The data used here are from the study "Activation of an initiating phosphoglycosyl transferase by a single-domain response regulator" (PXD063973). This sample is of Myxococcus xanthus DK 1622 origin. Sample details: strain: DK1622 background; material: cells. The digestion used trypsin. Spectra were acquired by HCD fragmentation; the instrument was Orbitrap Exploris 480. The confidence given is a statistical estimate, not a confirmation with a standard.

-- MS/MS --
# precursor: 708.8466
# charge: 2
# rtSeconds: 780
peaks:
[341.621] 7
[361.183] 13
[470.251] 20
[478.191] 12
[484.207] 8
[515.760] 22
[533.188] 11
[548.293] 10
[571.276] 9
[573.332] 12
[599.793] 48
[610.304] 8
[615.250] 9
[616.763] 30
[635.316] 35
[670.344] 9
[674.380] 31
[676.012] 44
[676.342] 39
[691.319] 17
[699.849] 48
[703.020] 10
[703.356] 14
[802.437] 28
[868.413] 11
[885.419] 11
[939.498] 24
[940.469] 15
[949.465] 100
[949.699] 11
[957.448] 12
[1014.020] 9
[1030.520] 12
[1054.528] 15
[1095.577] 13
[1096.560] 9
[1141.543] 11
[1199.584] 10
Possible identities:
- FAGSDHQTLVEGR, 99%
PTMs: none; Formula: C60H93N19O21; Precursor mass error: -0.5 ppm; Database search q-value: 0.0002; Protein match: Peptidase, U32 family (MXAN_5839, Q1D047); Location: 299-311; Observed mass: 1415.679 Da; Specificity: one end was not made by the enzyme; Order taken from the database: E11-R13
What each peak is: 699.849 (parent-H2O++); 599.793 (y11++); 635.316 (y12++); 674.380 (y6); 802.437 (y7); 939.498 (y8); 470.251 (y8++); 1054.528 (y9); 361.183 (y3); 573.332 (y5); 957.448 (b9); 478.191 (b5); 1141.543 (y10); 571.276 (y10++); 615.250 (b6)